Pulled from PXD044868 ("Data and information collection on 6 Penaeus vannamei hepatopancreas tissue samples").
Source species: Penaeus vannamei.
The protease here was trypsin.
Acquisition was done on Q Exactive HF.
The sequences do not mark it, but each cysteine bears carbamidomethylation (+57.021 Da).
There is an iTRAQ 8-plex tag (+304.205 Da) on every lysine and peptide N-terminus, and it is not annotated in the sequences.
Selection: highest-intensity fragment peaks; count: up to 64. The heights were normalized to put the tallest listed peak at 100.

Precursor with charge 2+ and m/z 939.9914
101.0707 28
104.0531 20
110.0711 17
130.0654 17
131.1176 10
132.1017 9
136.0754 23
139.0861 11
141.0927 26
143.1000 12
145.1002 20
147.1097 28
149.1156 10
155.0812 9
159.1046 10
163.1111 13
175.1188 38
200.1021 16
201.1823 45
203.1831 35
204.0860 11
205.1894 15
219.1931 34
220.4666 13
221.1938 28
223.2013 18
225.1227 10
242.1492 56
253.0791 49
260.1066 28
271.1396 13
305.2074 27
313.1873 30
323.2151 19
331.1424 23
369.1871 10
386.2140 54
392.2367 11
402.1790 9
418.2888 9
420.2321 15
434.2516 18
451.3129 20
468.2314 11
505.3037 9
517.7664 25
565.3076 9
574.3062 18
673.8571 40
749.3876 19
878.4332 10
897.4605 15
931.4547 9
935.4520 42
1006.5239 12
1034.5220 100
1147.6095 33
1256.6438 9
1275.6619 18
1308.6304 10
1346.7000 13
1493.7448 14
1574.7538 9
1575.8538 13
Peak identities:
mz,ion
101.0707,imm. Q
104.0531,imm. M
132.1017,y1
305.2074,cleaved tag
392.2367,b1
749.3876,b4
878.4332,b5
935.4520,b6
1006.5239,a7
1034.5220,b7
1147.6095,b8
1275.6619,b9
1346.7000,b10
Assignment: SLEDEGVLQAAMQAL 99%
Calculated monoisotopic mass: 1877.9711 Da; Share of listed intensity explained: 25%; Bonds covered: 9 of 14; Source protein: Putative xanthine dehydrogenase-like (C7M84_017828, A0A3R7LTW6); Neutral mass: 1877.968 Da; Order taken from the database: L2-D4, A11-A14